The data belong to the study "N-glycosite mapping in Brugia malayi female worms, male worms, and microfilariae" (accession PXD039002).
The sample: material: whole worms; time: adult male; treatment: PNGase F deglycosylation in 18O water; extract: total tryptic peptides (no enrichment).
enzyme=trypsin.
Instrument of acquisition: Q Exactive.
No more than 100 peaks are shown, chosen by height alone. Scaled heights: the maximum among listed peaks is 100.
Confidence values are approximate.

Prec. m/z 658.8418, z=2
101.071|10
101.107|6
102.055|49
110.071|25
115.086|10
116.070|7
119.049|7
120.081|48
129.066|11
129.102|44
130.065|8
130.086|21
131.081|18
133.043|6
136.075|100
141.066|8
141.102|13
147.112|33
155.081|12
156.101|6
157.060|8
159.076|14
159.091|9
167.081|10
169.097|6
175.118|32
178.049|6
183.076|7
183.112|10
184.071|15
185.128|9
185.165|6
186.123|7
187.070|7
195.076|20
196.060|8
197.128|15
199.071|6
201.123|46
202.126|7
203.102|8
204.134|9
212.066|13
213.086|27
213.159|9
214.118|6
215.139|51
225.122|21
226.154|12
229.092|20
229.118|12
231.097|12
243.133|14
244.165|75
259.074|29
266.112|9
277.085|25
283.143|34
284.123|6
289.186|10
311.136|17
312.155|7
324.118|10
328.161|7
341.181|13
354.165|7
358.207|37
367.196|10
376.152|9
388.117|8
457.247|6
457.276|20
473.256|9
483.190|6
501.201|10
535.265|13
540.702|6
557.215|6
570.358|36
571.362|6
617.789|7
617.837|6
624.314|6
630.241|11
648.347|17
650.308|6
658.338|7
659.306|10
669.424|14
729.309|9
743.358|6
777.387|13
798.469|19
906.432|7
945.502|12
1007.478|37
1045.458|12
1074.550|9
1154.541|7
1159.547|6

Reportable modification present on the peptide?
Yes. Modification list: oxidation on M4.

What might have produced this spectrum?
ELEM(+15.99)EVIVNPK
Chance of being right: 99%

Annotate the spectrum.
immonium K 101.107
a1 102.055
y1-18 129.102
y1-17 130.086
y1 147.112
a2 215.139
b2-18 225.122
y2-18 226.154
b2 243.133
y2 244.165
y3-17 341.181
b3-18 354.165
y3 358.207
internal M(+15.99)EV 376.152
y4 457.276
y8^2 473.256
b4-18 501.201
y5 570.358
y5 iso1 571.362
b5-18 630.241
y6 669.424
b6-18 729.309
y7 798.469
y8 945.502
y9 1074.550
Looks chimeric with: YFTEELSLC(+57.02)R, charge 2, m/z 659.31; its peaks: y1 175.118, b2 311.136, y4 535.265, y5 648.347, y6 777.387, y7 906.432, y8 1007.478, y9 1154.541